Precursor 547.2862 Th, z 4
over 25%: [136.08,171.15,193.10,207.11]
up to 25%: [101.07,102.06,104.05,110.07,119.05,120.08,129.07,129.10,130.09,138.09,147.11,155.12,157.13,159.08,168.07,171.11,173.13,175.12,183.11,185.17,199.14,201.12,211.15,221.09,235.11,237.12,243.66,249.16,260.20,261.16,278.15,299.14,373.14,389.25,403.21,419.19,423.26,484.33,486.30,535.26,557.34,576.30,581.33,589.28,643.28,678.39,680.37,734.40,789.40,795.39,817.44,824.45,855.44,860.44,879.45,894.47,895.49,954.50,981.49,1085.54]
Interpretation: VIQRGDADVMVTGGTEAPLTR
How sure: 0.90
Not ruled out: n/a
Mods: none; Calculated mass: 2185.1161 Da; Error: -0.2 ppm; Explained intensity: 17%; Bond coverage: 7 of 20; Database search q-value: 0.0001; From protein: 3-oxoacyl-[acyl-carrier-protein] synthase 2 (fabF, O34340); Residues: 177-197; Organism: Bacillus subtilis; Neutral mass: 2185.116 Da; Order not fixed by the main ion series: V1-D8, V11-E16, L19-T20
Ion assignments:
101.07 imm Q
102.06 imm E
104.05 imm M
175.12 y1
185.17 a2
243.66 y4^2
389.25 y3
486.30 y4
557.34 y5
855.44 b8
954.50 b9
1085.54 b10

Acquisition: The sample was sourced from Bacillus subtilis subsp. subtilis str. 168. Sample details: strain: 168. Digest: trypsin. The experiment used Q Exactive as its mass spectrometer.